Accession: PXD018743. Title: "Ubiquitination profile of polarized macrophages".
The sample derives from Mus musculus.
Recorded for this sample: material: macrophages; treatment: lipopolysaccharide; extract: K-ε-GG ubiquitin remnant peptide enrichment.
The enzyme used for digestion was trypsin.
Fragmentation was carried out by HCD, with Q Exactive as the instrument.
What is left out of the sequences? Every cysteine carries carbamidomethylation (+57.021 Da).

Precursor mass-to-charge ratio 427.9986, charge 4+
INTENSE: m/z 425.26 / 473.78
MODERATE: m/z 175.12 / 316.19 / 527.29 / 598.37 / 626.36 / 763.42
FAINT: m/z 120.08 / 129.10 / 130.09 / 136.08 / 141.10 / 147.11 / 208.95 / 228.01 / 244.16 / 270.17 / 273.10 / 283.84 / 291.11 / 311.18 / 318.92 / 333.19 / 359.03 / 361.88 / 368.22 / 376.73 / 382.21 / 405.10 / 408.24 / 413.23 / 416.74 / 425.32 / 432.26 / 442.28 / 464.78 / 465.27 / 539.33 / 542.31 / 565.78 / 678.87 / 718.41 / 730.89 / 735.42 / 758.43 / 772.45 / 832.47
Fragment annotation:
175.12	y1
270.17	y5^2+
283.84	y8^3+
311.18	internal PGR
316.19	y9^3+
361.88	y10^3+
368.22	y7-NH3^2+
376.73	y7^2+
382.21	b7^2+
408.24	internal PPGR
416.74	y8-NH3^2+
425.26	y8^2+
442.28	y4
465.27	y9-NH3^2+
473.78	y9^2+
527.29	b5
539.33	y5
542.31	y10^2+
598.37	a6
626.36	b6
678.87	y13^2+
718.41	b14^2+
735.42	y7-NH3
763.42	b7
832.47	y8-NH3
Best candidate: RPVSSVHPPGRPPAVR
Estimated confidence: 99%
Modified residues: none
Intensity explained: 85%
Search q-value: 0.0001
Protein: Dynamin-2 (Dnm2, P39054)
Order not fixed by the main ion series: R1-V3, G10-R11, P13-A14